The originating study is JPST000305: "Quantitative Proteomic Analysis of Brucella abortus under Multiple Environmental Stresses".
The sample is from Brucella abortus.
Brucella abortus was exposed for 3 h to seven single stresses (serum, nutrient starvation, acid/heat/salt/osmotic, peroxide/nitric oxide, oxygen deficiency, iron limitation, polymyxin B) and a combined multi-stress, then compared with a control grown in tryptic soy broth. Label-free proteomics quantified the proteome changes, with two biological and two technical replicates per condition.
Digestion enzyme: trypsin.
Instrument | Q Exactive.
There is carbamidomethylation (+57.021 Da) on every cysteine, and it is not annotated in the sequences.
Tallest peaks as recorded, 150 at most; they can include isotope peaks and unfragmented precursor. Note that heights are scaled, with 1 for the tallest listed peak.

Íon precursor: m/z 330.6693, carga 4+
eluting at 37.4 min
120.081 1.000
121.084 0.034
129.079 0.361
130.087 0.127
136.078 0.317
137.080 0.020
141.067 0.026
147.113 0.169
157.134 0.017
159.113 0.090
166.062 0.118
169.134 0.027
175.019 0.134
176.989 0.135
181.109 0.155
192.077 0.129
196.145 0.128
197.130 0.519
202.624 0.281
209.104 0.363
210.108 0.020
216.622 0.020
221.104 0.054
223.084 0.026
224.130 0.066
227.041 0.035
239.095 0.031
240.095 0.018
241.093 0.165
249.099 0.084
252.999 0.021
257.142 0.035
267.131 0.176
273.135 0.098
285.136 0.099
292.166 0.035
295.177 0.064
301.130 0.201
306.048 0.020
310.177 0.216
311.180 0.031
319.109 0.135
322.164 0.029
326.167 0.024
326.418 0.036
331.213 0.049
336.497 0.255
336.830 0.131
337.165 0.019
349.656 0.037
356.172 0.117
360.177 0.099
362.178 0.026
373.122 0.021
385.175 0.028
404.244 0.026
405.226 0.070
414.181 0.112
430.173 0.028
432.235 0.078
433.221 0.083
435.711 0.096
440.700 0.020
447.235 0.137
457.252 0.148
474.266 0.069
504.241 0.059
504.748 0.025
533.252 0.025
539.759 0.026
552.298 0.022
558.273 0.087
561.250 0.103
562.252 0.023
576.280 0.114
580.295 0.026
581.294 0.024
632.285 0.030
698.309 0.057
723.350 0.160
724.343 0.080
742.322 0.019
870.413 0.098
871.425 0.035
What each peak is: 147.113 y1 +K; 310.177 y2 +Y; 447.235 y3 +H; 576.280 y4 +E; 723.350 y5 +F; 362.178 y5^2; 870.413 y6 +F; 435.711 y6^2; 504.241 y7^2 +H; 336.497 y7^3; 539.759 y8^2 +A; 360.177 y8^3; 130.087 y1-17; 292.166 y2-18; 558.273 y4-18; 295.177 b3-18; 432.235 b4-18; 433.221 b4-17; 216.622 b4-18^2; 580.295 b5-17; 326.167 p-18^4; 181.109 int. AH-28; 209.104 int. AH; 257.142 int. HF-28; 273.135 int. HY-28; 285.136 int. HF; 301.130 int. HY; 356.172 int. AHF; 414.181 int. FEH; 430.173 int. EHY; 561.250 int. HFFE; 120.081 immonium F; 136.078 immonium Y; 121.084 immonium F iso1; 137.080 immonium Y iso1; 210.108 int. AH iso1; 311.180 y2 iso1; 326.418 p-18^4 iso1; 336.830 y7^3 iso1; 337.165 y7^3 iso2; 504.748 y7^2 iso1; 562.252 int. HFFE iso1
Proposed sequence: QIAHFFEHYK, probability 99%
Chemical formula: C64H86N16O15
Calculated mass: 1318.6459 Da
Intensity explained: 58%
Backbone bonds with an ion: 8 of 9
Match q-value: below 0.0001
Source protein: Inorganic pyrophosphatase (ppa, Q57AR2)
Residues: 134-143
Neutral mass: 1318.648 Da
Order not fixed by the main ion series: Q1-I2